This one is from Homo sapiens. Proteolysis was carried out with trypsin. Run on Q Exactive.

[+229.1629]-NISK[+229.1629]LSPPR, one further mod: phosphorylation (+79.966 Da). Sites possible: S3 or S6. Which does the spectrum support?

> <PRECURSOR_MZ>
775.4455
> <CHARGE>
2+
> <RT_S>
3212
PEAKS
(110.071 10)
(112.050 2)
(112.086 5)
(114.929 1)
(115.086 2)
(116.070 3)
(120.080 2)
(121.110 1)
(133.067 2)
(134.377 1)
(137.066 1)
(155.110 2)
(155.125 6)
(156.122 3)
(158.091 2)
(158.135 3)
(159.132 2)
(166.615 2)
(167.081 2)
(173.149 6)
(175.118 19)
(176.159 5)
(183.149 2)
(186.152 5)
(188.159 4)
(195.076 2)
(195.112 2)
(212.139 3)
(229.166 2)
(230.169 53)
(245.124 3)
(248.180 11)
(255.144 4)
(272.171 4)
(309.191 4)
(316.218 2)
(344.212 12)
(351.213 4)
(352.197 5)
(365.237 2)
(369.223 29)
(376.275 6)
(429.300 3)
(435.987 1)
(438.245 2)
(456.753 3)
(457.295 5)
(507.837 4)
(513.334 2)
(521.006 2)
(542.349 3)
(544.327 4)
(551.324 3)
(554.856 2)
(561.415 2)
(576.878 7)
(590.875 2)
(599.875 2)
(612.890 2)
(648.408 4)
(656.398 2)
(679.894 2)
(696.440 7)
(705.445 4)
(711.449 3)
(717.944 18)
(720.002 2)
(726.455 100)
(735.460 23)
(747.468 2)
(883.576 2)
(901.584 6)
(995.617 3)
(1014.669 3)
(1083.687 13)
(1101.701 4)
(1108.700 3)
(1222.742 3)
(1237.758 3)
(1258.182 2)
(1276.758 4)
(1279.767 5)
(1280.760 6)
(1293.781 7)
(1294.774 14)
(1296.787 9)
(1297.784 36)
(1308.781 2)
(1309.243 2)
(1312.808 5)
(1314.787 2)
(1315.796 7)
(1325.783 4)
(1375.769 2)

The modification is on S6: [+229.1629]-NISK[+229.1629]LS[+79.9663]PPR. The ion evidence from b5^2 at 507.837, b3 at 544.327 and b4 at 901.584 matches a modified S6 and not a modification on S3.

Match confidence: 0.99
Interpreted peaks: 112.09 (immonium R-17); 158.09 (y1-17); 175.12 (y1); 230.17 (intact tag); 255.14 (y2-17); 272.17 (y2); 316.22 (a1); 344.21 (b1); 351.21 (y3-18); 352.20 (y3-17); 369.22 (y3); 429.30 (a2); 438.25 (y4-98); 457.30 (b2); 507.84 (b5^2); 542.35 (b6-98^2); 544.33 (b3); 551.32 (y5-98); 554.86 (y8-98^2); 590.88 (b7-98^2); 726.46 (parent-98^2); 883.58 (b4-18); 901.58 (b4); 995.62 (y7-98); 1014.67 (b5); 1083.69 (b6-98); 1108.70 (y8-98); 1375.77 (b8)